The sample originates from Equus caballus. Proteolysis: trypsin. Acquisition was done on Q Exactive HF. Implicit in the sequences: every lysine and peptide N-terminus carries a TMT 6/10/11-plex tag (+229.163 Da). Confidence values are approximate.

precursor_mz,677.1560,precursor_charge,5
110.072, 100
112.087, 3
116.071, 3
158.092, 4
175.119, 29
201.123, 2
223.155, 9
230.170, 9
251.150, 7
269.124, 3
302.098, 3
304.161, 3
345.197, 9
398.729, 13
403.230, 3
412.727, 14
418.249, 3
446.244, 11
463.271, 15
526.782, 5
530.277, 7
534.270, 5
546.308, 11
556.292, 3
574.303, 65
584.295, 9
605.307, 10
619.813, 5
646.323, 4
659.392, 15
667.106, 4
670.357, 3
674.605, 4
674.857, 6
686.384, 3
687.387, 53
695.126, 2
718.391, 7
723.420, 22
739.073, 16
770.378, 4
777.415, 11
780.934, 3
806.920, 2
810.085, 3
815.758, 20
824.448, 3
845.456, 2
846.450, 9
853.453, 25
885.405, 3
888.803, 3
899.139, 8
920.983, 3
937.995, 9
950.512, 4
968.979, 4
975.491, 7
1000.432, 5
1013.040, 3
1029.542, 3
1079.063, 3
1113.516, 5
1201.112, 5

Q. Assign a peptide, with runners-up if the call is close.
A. {"DTQLHLDDALRGQEDLKEQLAMVER": "confident"}

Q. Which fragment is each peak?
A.
175.119  y1
304.161  y2
403.230  y3
534.270  y4
605.307  y5
718.391  y6
846.450  y7
975.491  y8
723.420  y10++
780.934  y11++
845.456  y12++
937.995  y14++
739.073  y17+++
777.415  y18+++
815.758  y19+++
853.453  y20+++
899.139  y21+++
345.197  b1
446.244  b2
574.303  b3
687.387  b4
824.448  b5
412.727  b5++
526.782  b7++
584.295  b8++
619.813  b9++
968.979  b15++
646.323  b15+++
888.803  b19+++
158.092  y1-NH3
556.292  b3-H2O
670.357  b4-NH3
418.249  a2
546.308  a3
659.392  a4
223.155  internal LH-CO
251.150  internal LH
302.098  internal DDA
110.072  immonium H
112.087  immonium R-NH3
230.170  cleaved tag

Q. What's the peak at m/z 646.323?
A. m/z 646.323: b15+++, the first 15 residues (DTQLHLDDALRGQED), charge 3+.

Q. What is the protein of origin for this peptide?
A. Myosin-2 (MYH2, Q8MJV1), residues 1654 to 1678 (shared; other genes: 1).

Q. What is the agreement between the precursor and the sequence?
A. The calculated m/z equals 677.1626; accordingly, the error equals -9.7 ppm.

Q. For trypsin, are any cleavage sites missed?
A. After R11 and K17; 2 in total.